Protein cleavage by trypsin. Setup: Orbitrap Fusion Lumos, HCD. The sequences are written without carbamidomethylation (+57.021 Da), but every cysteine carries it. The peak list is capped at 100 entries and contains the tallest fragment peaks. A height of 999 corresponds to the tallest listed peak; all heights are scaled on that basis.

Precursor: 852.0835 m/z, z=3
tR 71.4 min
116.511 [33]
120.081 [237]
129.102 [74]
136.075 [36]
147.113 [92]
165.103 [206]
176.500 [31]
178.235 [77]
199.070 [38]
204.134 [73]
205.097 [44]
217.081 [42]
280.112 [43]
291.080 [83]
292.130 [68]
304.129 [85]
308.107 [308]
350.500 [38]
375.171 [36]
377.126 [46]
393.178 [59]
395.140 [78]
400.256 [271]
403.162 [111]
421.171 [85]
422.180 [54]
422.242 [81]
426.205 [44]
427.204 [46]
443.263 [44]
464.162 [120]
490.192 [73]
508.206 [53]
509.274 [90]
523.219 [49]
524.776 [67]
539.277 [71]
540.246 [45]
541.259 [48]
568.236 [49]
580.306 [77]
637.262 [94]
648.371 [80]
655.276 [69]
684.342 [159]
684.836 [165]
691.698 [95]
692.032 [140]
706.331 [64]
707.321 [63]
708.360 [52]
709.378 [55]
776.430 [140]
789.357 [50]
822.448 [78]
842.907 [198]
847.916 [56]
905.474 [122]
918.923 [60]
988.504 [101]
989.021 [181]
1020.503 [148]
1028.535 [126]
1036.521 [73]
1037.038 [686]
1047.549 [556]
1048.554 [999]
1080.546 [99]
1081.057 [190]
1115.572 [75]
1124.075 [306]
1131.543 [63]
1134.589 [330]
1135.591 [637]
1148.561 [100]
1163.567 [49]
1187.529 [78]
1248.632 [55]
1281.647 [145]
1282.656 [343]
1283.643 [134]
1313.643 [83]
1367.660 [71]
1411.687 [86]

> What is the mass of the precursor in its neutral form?
2553.229 Da, from (m/z − 1.00728) × 3.

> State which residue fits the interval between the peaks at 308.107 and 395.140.
Between the peaks lies a gap of 87.033, matching serine (S), for which the residue mass is 87.032.

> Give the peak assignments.
y(1) (147.113), y(2) (204.134), y(4) (400.256), y(6) (648.371), y(8) (776.430), y(9) (905.474), y(10) (1020.503), y(11) (1148.561), y(16)++ (847.916), y(20)++ (1037.038), y(21)++ (1080.546), y(22)++ (1124.075), b(2) (308.107), b(3) (395.140), b(9) (988.504), y(1)-H2O (129.102), y(11)-NH3 (1131.543), y(20)-NH3++ (1028.535), b(3)-H2O (377.126), b(4)-H2O (464.162), a(2) (280.112), F immonium (120.081), y(21)++ 13C (1081.057)

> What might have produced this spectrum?
FCSSPPALKDGFVQDEGATFPVGK [almost certain, 99%]
Likely interfering peptide: FGSEFSPELQASFQK, 2+, precursor 851.41. Ions: b(2) (205.097), b(3) (292.130), b(4) (421.171), y(3) (422.242), y(4) (509.274), y(5) (580.306), b(6) (655.276), y(9) (1047.549), y(11) (1281.647)